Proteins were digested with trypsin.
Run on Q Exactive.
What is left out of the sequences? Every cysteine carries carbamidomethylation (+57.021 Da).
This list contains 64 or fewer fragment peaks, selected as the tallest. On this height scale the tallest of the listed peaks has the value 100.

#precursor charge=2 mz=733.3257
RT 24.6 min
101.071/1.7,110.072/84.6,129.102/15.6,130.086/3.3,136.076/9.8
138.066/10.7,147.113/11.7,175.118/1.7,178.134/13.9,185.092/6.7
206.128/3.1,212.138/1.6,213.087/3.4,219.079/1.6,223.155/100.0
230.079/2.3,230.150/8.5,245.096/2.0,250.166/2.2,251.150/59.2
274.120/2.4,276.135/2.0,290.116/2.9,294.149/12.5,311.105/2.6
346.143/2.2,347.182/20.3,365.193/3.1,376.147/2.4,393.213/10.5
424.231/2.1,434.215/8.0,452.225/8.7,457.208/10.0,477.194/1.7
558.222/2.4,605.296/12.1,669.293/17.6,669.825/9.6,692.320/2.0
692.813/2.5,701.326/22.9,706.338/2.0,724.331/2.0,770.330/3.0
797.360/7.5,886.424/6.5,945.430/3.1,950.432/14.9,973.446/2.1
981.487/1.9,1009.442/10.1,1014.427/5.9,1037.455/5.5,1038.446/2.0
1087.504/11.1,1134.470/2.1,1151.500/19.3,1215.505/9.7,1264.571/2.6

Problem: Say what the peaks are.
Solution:
| m/z | ion |
|---|---|
| 223.155 | a2+ |
| 110.072 | immonium H |
| 251.150 | b2+ |
| 701.326 | prec-CH4SO++ |
| 347.182 | b3-H2O+ |
| 1151.500 | y10-CH4SO+ |
| 669.293 | y5+ |
| 129.102 | y1-H2O+ |
| 950.432 | y8-CH4SO+ |
| 294.149 | y2+ |
| 605.296 | y5-CH4SO+ |
| 147.113 | y1+ |
| 393.213 | y3-CH4SO+ |
| 1009.442 | b9+ |
| 457.208 | y3+ |
| 136.076 | immonium Y |
| 1215.505 | y10+ |
| 452.225 | b4+ |
| 230.150 | y2-CH4SO+ |
| 434.215 | b4-H2O+ |
| 797.360 | b7+ |
| 185.092 | int(SP) |
| 1014.427 | y8+ |
| 1037.455 | y9-CH4SO+ |
| 213.087 | int(PD) |
| 130.086 | y1-NH3+ |
| 365.193 | b3+ |
| 770.330 | y6+ |
| 311.105 | int(YM(ox)) |
| 558.222 | int(PM(ox)TPD) |
| 346.143 | int(PM(ox)T) |
| 424.231 | a4+ |
| 245.096 | int(PM(ox)) |
| 706.338 | y6-CH4SO+ |
| 276.135 | y2-H2O+ |
| 477.194 | int(TPDY) |

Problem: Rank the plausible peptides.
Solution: HINSPM(ox)TPDYM(ox)K
Confidence: near certain

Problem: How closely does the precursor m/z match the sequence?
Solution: Theoretical m/z 733.3261; mass error -0.6 ppm.

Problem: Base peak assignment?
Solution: The annotation at m/z 223.155 is a2+, which stands for the first 2 residues (HI), charge 1+, minus CO.